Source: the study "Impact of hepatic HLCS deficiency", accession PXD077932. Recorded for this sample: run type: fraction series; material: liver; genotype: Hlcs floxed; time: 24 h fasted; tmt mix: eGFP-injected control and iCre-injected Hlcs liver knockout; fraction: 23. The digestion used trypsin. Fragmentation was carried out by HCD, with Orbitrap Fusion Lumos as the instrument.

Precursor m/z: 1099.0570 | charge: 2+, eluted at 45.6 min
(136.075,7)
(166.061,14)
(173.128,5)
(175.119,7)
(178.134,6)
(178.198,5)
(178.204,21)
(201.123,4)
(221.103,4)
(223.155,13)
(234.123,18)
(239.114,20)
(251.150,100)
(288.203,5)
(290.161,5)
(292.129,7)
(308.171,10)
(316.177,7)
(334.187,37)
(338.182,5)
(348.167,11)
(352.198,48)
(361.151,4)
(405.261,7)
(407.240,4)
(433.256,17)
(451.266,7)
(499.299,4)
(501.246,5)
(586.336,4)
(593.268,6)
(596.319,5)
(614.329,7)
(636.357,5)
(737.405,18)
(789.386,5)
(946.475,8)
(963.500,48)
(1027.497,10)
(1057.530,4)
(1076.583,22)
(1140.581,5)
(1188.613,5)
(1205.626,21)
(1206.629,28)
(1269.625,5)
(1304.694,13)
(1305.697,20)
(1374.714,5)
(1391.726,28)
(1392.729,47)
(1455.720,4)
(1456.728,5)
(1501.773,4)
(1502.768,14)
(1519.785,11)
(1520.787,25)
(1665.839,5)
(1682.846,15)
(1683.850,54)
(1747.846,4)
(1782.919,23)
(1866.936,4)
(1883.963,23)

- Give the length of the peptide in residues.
  Length: 18 residues.

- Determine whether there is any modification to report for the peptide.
  Yes, it carries oxidation on M16.

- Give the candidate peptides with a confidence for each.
  LHTVYQSVELPETHQM(+15.99)LR (0.95)

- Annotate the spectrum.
  251.15  b2
963.50  y8-CH4SO
352.20  b3
1392.73  y12-CH4SO isotope
334.19  b3-H2O
1391.73  y12-CH4SO
1206.63  y10-CH4SO isotope
1076.58  y9-CH4SO
1205.63  y10-CH4SO
1305.70  y11-CH4SO isotope
737.41  y6-CH4SO
433.26  b4-H2O
1682.85  y14-CH4SO
223.16  a2
1304.69  y11-CH4SO
1519.79  y13-CH4SO
1027.50  y8
451.27  b4
614.33  b5
175.12  y1
136.08  imm Y
593.27  int(PETHQ)
1456.73  y12 isotope
501.25  int(HTVY)
1269.63  y10
596.32  b5-H2O
1140.58  y9
338.18  int(HTV)
288.20  y2
636.36  y5-CH4SO
1057.53  b9
586.34  a5
1455.72  y12
499.30  y4-CH4SO

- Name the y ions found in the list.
  y1, y2, y8, y9, y10 and y12.

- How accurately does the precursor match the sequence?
  Theoretical m/z 1099.0571; mass error -0.1 ppm.

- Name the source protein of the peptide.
  Short-chain specific acyl-CoA dehydrogenase, mitochondrial (Acads, Q07417), residues 25 to 42.